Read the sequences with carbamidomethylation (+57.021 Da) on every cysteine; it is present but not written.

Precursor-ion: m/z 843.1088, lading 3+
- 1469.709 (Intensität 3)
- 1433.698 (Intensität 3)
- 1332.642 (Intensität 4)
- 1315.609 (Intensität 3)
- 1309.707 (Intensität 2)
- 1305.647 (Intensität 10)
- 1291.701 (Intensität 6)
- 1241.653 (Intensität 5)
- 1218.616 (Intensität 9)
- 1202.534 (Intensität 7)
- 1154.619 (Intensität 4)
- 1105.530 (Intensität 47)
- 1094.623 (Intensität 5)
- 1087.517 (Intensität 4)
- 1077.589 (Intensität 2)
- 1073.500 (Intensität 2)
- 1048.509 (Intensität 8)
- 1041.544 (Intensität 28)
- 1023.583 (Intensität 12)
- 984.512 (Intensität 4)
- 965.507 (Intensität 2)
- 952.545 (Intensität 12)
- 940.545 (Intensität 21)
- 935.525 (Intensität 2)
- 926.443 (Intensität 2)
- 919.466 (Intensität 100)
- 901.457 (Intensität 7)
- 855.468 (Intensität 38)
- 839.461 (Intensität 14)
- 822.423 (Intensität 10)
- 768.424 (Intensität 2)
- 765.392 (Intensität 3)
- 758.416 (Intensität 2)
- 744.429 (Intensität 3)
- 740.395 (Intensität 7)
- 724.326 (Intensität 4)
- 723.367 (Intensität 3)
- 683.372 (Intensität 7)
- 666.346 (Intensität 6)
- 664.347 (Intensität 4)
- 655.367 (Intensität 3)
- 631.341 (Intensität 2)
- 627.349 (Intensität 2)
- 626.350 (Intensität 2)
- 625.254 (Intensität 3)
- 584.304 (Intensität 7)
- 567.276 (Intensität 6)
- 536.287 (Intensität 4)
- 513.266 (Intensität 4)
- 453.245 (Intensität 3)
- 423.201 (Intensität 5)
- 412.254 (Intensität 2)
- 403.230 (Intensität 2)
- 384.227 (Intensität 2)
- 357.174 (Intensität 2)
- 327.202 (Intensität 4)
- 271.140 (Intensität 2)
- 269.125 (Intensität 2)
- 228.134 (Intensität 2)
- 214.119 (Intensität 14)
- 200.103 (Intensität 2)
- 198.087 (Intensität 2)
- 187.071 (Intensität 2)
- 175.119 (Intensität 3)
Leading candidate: VNIGEAVGVIAAQSIGEPGTQLTM(+15.99)R (0.99)
Mods: oxidation on M24; Chemical formula: C107H183N31O37S; Intensity explained: 77%; Backbone bonds with an ion: 21 of 24; Protein match: DNA-directed RNA polymerase subunit beta' (rpoC, Q9HWC9); Position in protein: 909-933; Organism: Pseudomonas aeruginosa; Neutral mass: 2526.305 Da
Labelled peaks:
ion	m/z
y1	175.119
int GE	187.071
int AQ	200.103
b2	214.119
int NI	228.134
int AAQ	271.140
b3	327.202
int GEAV	357.174
b4	384.227
y3	423.201
b5	513.266
y4	536.287
b6-NH3	567.276
b6	584.304
y5	664.347
b7-NH3	666.346
b7	683.372
b8-NH3	723.367
b8	740.395
y7-CH4SO	758.416
y6	765.392
b9	839.461
y8-CH4SO	855.468
y8-H2O	901.457
y8	919.466
b10-NH3	935.525
b10	952.545
y9-CH4SO	984.512
b11	1023.583
y9	1048.509
b12-NH3	1077.589
y10-H2O	1087.517
b12	1094.623
y10	1105.530
y11-CH4SO	1154.619
y11	1218.616
y12-CH4SO	1241.653
b14-H2O	1291.701
y12	1305.647
b14	1309.707
y13	1433.698

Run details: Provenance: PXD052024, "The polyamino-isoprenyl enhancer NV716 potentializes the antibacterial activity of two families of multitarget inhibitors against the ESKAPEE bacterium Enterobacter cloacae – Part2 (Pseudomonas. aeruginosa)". The sample derives from Pseudomonas aeruginosa BWHPSA046. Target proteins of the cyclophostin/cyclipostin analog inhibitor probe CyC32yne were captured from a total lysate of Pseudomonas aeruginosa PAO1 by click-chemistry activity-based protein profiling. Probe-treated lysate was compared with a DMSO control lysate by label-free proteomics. Sample details: strain: PAO1; material: total cell lysate; extract: streptavidin enrichment of desthiobiotin-clicked proteins. The digestion used trypsin. Acquisition instrument: Q Exactive Plus. Processing: isotope clusters collapsed and converted to charge 1; other peaks left as measured.